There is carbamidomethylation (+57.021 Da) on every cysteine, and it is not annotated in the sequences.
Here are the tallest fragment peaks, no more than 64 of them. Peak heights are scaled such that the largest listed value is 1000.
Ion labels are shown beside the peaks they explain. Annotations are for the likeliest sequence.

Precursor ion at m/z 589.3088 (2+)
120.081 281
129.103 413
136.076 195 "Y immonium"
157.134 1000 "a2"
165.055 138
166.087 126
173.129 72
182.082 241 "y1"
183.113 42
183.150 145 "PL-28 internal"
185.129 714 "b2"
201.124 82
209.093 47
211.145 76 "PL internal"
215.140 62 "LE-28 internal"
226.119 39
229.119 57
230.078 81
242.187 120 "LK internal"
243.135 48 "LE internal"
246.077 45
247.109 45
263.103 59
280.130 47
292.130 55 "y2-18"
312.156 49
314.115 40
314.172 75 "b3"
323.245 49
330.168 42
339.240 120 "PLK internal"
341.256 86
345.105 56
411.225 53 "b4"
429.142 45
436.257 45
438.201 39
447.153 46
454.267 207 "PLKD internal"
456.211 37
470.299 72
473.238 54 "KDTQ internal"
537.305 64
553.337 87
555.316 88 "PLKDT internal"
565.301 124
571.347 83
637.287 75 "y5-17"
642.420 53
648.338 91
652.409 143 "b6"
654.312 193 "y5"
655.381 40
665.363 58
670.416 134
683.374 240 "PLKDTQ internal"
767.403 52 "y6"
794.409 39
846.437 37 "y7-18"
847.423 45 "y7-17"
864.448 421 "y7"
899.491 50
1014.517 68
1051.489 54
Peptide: ALEPLKDTQY [confident]
PTMs: none
Elemental formula: C53H84N12O18
Calculated monoisotopic mass: 1176.6027 Da
Mass error: +0.3 ppm
Intensity explained: 59%
Bond coverage: 6 of 9
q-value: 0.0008
Precursor neutral mass: 1176.603 Da

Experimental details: This one is from Caenorhabditis elegans. The protein sample was treated with chymotrypsin for digestion.